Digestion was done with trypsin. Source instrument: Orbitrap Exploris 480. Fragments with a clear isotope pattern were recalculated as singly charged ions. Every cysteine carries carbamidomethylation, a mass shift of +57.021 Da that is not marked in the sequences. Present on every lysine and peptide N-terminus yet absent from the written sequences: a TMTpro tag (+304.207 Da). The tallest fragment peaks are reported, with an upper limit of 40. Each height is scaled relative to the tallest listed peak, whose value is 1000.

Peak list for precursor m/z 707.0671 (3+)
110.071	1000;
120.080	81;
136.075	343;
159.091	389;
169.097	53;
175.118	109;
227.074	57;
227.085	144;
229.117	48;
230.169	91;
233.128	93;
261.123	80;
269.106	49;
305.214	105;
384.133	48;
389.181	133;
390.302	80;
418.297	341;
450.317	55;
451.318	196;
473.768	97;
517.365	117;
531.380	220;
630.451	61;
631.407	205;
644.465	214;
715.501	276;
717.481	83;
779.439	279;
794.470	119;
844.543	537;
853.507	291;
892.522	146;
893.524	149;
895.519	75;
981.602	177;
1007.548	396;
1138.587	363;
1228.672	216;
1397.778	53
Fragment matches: y(1) +R 175.118, y(7) 779.439, y(8) +I 892.522, y(9) +D 1007.548, y(10) +M 1138.587, b(1) +I 418.297, b(2) +L 531.380, b(3) +L 644.465, b(4) +A 715.501, b(5) +E 844.543, b(6) +H 981.602, b(10) 1397.778, a(1) 390.302, int(DI) 229.117, int(HM) 269.106, int(HMD) 384.133, imm(H) 110.071, imm(Y) 136.075, cleaved tag 305.214, y(8) M+1 893.524
Shortlist:
1. ILLAEHMDIGLATVYR (99%)
Chemical formula: C90[13C]7H160N22[15N]2O26S | Calculated monoisotopic mass: 2118.1832 Da | Precursor error: -1.8 ppm | Share of listed intensity explained: 65% | Backbone bonds with an ion: 11 of 15 | Precursor neutral mass: 2118.179 Da | Order not fixed by the main ion series: L11-Y15